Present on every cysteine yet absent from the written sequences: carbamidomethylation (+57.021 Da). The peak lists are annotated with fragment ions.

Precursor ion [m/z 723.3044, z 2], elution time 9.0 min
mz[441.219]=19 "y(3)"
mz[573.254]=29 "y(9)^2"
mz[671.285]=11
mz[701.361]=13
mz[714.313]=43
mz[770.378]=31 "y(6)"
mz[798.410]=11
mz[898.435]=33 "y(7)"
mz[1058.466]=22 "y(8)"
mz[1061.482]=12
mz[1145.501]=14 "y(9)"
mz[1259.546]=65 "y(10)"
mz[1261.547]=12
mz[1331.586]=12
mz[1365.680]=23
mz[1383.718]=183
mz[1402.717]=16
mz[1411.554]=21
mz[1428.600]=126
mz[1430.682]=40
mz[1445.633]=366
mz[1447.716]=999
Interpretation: DANSCQSELHER, 90%
Modifications: only the fixed ones | Calculated mass: 1444.6001 Da | Precursor error: -4.0 ppm | Intensity explained: 10% | Cleavages seen: 6 of 11 | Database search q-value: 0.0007 | From protein: Serine/threonine-protein kinase MARK2 (Mark2, Q05512) | Protein's organism: Mus musculus | Order taken from the database: D1-A2, S7-L9, H10-R12

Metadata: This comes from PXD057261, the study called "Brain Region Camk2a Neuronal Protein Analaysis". The analysed material came from Mus musculus. Sample details: extract: BONCAT-labelled protein enrichment (DBCO beads). The protease used was trypsin. Instrument of acquisition: timsTOF Pro.